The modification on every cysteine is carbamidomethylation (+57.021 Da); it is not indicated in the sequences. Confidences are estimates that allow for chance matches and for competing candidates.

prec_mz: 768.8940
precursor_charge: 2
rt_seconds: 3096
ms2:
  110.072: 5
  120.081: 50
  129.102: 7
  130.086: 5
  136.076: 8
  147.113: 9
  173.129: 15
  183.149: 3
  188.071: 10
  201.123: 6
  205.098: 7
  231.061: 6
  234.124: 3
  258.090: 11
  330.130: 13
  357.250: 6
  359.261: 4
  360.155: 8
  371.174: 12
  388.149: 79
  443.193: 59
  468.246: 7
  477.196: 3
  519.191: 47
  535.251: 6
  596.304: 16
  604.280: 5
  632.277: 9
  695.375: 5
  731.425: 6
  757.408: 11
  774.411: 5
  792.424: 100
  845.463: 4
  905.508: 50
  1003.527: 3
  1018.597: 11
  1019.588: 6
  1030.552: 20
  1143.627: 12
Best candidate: (pyro)-QEFMILPVGASSFK
Certainty: 0.99
Next best: -
Calculated mass: 1535.7694 Da | Precursor mass error: +2.6 ppm | Matched intensity: 63% | From protein: Beta-enolase (ENO3, P13929) | Protein's organism: Homo sapiens | Order taken from the database: Q1-F3, G9-A10, S11-F13
Peak assignments: Imm-F 120.081, y1-H2O+ 129.102, y1-NH3+ 130.086, y1+ 147.113, a3+ 360.155, b3+ 388.149, y4+ 468.246, b4+ 519.191, y6+ 596.304, a5+ 604.280, b5+ 632.277, y7+ 695.375, y8-H2O+ 774.411, y8+ 792.424, y9+ 905.508, y10+ 1018.597

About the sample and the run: The sample material stems from Homo sapiens. Sample details: run type: fraction series; strain: Hep3B; material: cells; health: hepatocellular carcinoma; method: Q Exactive, data-dependent LC-MS/MS; fraction: fraction 15. The spectra were recorded with HCD fragmentation.